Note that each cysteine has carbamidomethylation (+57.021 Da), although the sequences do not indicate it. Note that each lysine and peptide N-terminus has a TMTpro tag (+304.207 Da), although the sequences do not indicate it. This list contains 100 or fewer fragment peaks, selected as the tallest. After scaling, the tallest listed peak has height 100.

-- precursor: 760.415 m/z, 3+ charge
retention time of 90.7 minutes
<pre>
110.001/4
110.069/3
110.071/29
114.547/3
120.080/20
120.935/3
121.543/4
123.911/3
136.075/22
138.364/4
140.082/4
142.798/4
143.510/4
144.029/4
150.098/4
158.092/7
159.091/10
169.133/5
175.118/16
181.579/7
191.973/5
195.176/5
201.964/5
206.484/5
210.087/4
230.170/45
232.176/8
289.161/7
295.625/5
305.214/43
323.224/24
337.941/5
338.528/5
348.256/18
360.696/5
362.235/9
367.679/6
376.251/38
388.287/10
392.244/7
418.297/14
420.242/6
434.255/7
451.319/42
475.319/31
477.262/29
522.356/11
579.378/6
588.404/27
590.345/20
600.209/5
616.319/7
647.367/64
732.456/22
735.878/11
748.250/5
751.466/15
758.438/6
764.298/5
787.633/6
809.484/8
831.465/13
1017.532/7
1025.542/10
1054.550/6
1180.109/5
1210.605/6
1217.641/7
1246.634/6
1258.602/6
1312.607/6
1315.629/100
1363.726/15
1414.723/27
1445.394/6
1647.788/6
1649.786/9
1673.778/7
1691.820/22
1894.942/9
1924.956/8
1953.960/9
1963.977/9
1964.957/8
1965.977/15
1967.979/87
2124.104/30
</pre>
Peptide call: AVIYNPATQADWTAK + a sodium ion in place of a proton (+21.982 Da) (site open) - 0.90
Neutral mass: 2278.223 Da
Explained peaks:
m/z 451.319: y1
m/z 522.356: y2
m/z 809.484: y4
m/z 1017.532: y6
m/z 1246.634: y8
m/z 1414.723: y10
m/z 1691.820: y12
m/z 376.251: b1
m/z 475.319: b2
m/z 588.404: b3
m/z 751.466: b4
m/z 348.256: a1
m/z 136.075: Y immonium
m/z 159.091: W immonium
m/z 305.214: cleaved tag

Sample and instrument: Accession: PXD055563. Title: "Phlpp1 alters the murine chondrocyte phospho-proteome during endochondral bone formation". The biological source of the sample is Mus musculus. The sample: material: chondrocytes; extract: total protein (unenriched); fraction: 12. The peptides come from proteins digested with trypsin. What were the spectra measured on? Orbitrap Fusion Lumos.